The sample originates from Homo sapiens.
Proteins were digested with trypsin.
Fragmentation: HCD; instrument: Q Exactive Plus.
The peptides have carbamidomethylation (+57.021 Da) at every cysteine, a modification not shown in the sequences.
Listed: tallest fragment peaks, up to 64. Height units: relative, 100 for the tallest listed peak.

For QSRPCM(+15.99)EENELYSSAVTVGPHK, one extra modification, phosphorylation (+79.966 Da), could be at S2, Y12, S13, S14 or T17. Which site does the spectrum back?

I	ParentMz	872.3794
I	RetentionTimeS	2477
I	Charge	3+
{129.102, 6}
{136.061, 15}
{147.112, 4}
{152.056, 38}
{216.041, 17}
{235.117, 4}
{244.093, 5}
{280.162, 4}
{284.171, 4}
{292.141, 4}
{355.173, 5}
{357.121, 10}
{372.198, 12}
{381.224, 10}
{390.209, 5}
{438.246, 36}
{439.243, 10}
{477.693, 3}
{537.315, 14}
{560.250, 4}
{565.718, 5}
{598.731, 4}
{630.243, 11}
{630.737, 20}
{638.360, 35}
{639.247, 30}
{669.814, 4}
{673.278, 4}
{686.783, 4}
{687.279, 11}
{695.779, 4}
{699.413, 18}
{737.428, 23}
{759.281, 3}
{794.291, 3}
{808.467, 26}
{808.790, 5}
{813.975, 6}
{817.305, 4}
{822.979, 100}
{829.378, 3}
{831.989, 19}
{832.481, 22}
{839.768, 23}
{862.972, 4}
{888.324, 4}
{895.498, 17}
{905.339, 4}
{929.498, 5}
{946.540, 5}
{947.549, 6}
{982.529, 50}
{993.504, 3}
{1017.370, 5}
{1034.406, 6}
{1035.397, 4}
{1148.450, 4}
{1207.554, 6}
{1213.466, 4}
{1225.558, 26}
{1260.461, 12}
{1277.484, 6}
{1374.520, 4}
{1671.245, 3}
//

Modified at Y12: QSRPCM(+15.99)EENELY(+79.97)SSAVTVGPHK. Ion evidence (b12²⁺ at 817.305 and y10 at 982.529) fits Y12, not S13. The ion evidence from b12²⁺ at 817.305, y9 at 895.498 and y10 at 982.529 matches a modified Y12 and not a modification on S14. Ion evidence (y6 at 638.360, y8 at 808.467 and y10 at 982.529) fits Y12, not T17.

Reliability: 0.98
Annotation:
mz,ion
982.529,y10
438.246,y4
638.360,y6
639.247,b10²⁺
1225.558,y11
808.467,y8
737.428,y7
630.737,b10-NH3²⁺
895.498,y9
216.041,immonium Y(ph)
537.315,y5
1260.461,b10-NH3
372.198,b3
630.243,b10-H2O²⁺
687.279,b11-NH3²⁺
357.121,LY(+79.97) internal
381.224,y3
439.243,y9-H2O²⁺
1207.554,y11-H2O
1034.406,b8
1277.484,b10
129.102,y1-H2O
565.718,b9-H2O²⁺
1017.370,b8-NH3
808.790,b12-NH3²⁺
244.093,EN internal
355.173,b3-NH3
1148.450,b9
686.783,b11-H2O²⁺
292.141,GPH internal
235.117,PH internal
147.112,y1
284.171,y2
888.324,b7-NH3
817.305,b12²⁺